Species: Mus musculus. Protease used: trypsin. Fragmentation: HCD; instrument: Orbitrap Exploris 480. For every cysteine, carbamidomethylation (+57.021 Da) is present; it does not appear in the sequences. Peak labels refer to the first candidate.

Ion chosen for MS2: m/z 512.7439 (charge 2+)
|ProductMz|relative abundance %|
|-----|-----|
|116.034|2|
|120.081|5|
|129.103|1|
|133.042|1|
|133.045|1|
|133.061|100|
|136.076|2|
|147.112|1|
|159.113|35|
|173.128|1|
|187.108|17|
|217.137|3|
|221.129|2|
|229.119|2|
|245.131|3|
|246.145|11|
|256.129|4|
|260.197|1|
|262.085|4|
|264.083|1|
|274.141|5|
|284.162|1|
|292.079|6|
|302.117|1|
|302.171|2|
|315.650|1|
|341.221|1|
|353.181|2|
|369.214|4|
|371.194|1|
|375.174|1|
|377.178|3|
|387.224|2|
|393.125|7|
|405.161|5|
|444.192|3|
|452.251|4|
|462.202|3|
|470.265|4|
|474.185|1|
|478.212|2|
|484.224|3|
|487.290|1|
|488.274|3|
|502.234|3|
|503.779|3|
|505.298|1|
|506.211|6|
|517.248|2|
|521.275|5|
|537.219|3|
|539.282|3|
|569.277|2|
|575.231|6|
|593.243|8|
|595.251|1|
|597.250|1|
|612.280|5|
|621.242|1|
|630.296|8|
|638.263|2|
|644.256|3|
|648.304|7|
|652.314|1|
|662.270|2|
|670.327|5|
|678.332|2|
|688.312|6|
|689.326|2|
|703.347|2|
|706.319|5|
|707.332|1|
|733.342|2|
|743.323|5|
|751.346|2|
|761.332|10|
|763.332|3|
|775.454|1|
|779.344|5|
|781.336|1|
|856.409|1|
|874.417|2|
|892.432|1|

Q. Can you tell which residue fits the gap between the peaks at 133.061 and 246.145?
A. The residue matching the gap of 113.084 is leucine or isoleucine (L/I), residue mass 113.084.

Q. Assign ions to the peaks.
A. {"y1": 133.061, "y2": 246.145, "y4": 537.219, "y5": 638.263, "y6": 751.346, "b2": 187.108, "b3": 274.141, "b4": 387.224, "b5": 488.274, "b6": 648.304, "b7": 779.344, "b8": 892.432, "y1-NH3": 116.034, "y2-NH3": 229.119, "y5-NH3": 621.242, "y6-H2O": 733.342, "b3-H2O": 256.129, "b4-H2O": 369.214, "b5-H2O": 470.265, "b6-H2O": 630.296, "b7-H2O": 761.332, "b8-H2O": 874.417, "a2": 159.113, "int(MI-CO)": 217.137, "int(MI)": 245.131, "int(TC)": 262.085, "int(CM-CO)": 264.083, "int(SLT-H2O)": 284.162, "int(CM)": 292.079, "int(SLT)": 302.171, "int(TCM)": 393.125, "int(CMI)": 405.161, "int(SLTC)": 462.202, "int(LTCM)": 506.211, "Imm-C(cam)": 133.042}

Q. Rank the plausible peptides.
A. SVSLTCMIN
Estimated probability: 99%

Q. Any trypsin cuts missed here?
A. It has none.

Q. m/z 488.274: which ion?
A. The ion observed at m/z 488.274 is b5. It represents the first 5 residues (SVSLT), charge 1+.

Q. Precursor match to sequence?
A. The theoretical value, m/z 512.7437, yields a relative error of +0.3 ppm.